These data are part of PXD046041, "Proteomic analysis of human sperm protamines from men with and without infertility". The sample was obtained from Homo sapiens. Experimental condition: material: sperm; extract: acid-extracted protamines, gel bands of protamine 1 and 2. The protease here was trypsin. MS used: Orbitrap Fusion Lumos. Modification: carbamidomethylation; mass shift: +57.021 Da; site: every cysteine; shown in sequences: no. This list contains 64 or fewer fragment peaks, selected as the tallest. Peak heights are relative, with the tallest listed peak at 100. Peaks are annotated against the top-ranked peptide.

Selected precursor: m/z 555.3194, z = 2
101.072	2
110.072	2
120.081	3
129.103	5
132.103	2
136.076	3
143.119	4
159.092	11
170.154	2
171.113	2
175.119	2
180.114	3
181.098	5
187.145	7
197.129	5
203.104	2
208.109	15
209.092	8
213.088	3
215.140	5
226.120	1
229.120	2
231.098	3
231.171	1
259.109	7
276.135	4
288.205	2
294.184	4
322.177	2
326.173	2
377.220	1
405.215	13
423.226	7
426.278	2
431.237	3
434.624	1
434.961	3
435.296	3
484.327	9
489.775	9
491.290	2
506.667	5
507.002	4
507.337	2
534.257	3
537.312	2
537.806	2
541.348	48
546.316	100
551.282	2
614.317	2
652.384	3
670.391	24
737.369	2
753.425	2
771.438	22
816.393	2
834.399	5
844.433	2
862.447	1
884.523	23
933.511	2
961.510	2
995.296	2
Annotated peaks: 132.103 -> y1 +I, 231.171 -> y2 +V, 484.327 -> y4 +PR, 541.348 -> y5 +G, 670.391 -> y6 +E, 771.438 -> y7 +T, 884.523 -> y8 +L, 491.290 -> y9^2+ +P, 226.120 -> b2 +QP, 489.775 -> b9^2+, 652.384 -> y6-18, 753.425 -> y7-18, 377.220 -> y7-18^2+, 208.109 -> b2-18, 209.092 -> b2-17, 322.177 -> b3-17, 423.226 -> b4-17, 551.282 -> b5-18, 862.447 -> b8-17, 431.237 -> b8-18^2+, 961.510 -> b9-17, 101.072 -> a1, 546.316 -> parent-18^2+, 187.145 -> LT-28 internal, 197.129 -> LT-18 internal, 203.104 -> TE-28 internal, 213.088 -> TE-18 internal, 215.140 -> LT internal, 231.098 -> TE internal
Top hit: QPLTEGPRVI
Conf.: 99%
Calculated mass: 1108.6241 Da
Explained intensity: 73%
Bond coverage: 8 of 9
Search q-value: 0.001
Protein: TP53-target gene 5 protein (TP53TG5, Q9Y2B4)
Neutral mass: 1108.624 Da
Order not shown by the fragments: P7-R8